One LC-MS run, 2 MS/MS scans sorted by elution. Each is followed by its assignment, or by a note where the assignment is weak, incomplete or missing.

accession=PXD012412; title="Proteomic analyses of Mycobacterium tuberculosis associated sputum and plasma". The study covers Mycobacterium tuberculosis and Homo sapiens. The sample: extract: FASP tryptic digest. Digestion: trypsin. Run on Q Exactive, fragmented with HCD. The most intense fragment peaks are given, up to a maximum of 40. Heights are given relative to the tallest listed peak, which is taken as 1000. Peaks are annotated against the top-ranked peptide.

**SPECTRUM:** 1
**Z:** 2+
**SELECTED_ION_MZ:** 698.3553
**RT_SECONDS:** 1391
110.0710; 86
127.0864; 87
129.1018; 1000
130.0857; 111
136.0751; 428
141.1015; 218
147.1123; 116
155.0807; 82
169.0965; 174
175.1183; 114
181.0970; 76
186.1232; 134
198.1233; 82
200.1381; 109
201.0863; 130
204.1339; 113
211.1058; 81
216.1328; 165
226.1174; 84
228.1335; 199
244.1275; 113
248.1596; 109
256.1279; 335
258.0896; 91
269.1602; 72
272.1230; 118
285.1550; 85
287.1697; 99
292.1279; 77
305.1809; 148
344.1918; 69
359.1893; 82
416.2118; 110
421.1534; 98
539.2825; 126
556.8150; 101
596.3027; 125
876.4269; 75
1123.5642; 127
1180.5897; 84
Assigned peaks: 129.10 -> y1-H2O+ | 130.09 -> y1-NH3+ | 136.08 -> immonium Y | 147.11 -> y1+ | 198.12 -> b2-H2O+ | 216.13 -> b2+ | 248.16 -> y2+ | 269.16 -> b3-H2O+ | 272.12 -> internal AEA | 287.17 -> b3+ | 359.19 -> y3-NH3+ | 416.21 -> b4+ | 539.28 -> y4+ | 1180.59 -> y10+
Top hit: SKAEAE(+57.02)ALYQTK
Posterior probability: 65%

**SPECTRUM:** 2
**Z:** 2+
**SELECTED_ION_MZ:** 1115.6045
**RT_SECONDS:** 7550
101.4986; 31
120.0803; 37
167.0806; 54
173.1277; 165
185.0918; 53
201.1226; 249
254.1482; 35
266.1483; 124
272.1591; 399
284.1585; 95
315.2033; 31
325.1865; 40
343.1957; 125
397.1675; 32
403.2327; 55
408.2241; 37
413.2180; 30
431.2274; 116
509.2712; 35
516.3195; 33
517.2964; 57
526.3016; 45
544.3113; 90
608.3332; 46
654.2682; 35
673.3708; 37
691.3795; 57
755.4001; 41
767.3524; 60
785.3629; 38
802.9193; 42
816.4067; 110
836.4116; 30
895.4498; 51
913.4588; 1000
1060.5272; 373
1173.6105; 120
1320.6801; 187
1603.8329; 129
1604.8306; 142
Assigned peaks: 120.08 -> immonium F | 167.08 -> internal PS-H2O | 173.13 -> internal TV-CO | 185.09 -> internal PS | 201.12 -> internal TV | 254.15 -> internal TVA-H2O | 266.15 -> internal PSV-H2O | 272.16 -> internal TVA | 284.16 -> internal PSV | 343.20 -> internal TVAA | 397.17 -> internal PPSD | 408.22 -> internal FIF | 431.23 -> internal PSVF | 517.30 -> y4+ | 544.31 -> internal PSVFI | 654.27 -> internal PPSDEQ | 691.38 -> internal PSVFIF | 816.41 -> y7+ | 895.45 -> y8-H2O+ | 913.46 -> y8+ | 1060.53 -> y9+ | 1173.61 -> y10+ | 1320.68 -> y11+ | 1603.83 -> y14+ | 1604.83 -> y14+ M+1
Top hit: VKGTVAAPSVFIFPPSDEQLK
Posterior probability: 90%